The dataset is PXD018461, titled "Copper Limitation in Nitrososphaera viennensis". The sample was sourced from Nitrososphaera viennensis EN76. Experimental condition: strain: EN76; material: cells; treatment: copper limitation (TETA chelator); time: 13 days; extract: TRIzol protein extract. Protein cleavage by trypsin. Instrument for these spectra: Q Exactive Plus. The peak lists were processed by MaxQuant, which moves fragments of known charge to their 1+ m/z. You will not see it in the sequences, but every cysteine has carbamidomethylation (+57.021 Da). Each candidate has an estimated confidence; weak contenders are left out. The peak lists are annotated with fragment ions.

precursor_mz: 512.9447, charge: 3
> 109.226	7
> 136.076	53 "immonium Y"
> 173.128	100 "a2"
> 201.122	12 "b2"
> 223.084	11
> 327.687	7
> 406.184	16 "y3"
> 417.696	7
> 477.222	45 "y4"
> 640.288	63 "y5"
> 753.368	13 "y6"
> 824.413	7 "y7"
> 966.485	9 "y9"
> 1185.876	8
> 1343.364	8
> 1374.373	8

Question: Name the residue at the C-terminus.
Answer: R = arginine.

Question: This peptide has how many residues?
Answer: A total of 15 residues.

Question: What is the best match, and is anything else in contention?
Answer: SISALVAAALYAACR 99%

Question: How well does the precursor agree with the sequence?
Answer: The calculated m/z comes out at 512.9449, for an error of -0.5 ppm.

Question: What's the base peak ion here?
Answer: m/z 173.128 is a2: the first 2 residues (SI), charge 1+, minus CO.

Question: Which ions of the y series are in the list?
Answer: y3, y4, y5, y6, y7 and y9.

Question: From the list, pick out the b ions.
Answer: b2.